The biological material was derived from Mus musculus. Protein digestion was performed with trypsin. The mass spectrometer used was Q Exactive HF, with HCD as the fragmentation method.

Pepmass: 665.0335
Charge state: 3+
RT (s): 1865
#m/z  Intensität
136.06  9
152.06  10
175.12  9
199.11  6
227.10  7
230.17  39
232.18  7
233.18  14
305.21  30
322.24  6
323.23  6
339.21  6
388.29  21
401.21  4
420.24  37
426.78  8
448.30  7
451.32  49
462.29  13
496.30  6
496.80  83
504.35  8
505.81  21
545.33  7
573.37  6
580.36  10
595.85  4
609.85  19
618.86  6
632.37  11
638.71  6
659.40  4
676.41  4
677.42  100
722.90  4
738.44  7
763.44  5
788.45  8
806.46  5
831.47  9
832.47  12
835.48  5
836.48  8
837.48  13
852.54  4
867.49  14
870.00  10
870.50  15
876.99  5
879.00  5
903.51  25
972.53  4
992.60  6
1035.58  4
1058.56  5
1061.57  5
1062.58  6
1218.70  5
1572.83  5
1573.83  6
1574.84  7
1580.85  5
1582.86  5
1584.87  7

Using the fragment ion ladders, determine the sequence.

The neutral mass of the precursor (m/z 665.0335, 3+) is 1992.079 Da.

The y ladder begins at 19.018 (water plus a proton) and is read from the C-terminus:
y1 451.32: +432.30 = K(+304.21)
y2 580.36: +129.04 = E
y3 677.42: +97.06 = P
y4 806.46: +129.04 = E
y5 903.51: +97.05 = P
Step from the last y ion to MH+: 1089.58 = residues not identified by this step

Series: b; read from: N-terminus; start: a proton (1.007):
b1 420.24: +419.23 = D with the terminal +304.21
b2 852.54: +432.30 = K(+304.21)

From b 852.54, y 903.51 and the neutral mass: 238.04 = residues not identified by this step

The steps fix [TMTpro]-DK[TMTpro](238.04 Da)PEPEK[TMTpro], where a mass stands for residues that they leave open.

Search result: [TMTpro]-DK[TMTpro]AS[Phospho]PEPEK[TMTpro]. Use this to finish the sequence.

- AS[Phospho]: calculated 238.035, observed 238.04
The whole peptide comes to 1992.075 Da, against 1992.079 measured.

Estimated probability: 99%
Assigned peaks:
199.11	int PE-CO
227.10	int PE
305.21	cleaved tag
339.21	y3++
420.24	b1
426.78	b2++
451.32	y1
462.29	b3++
496.80	b4-H3PO4++
504.35	int K[TMTpro]A
545.33	b5-H3PO4++
580.36	y2
609.85	b6-H3PO4++
632.37	p-H3PO4+++
659.40	y3-H2O
677.42	y3
722.90	b8-H3PO4++
738.44	y8-H3PO4++
788.45	y4-H2O
806.46	y4
852.54	b2
903.51	y5
972.53	y6-H3PO4
992.60	b4-H3PO4
1218.70	b6-H3PO4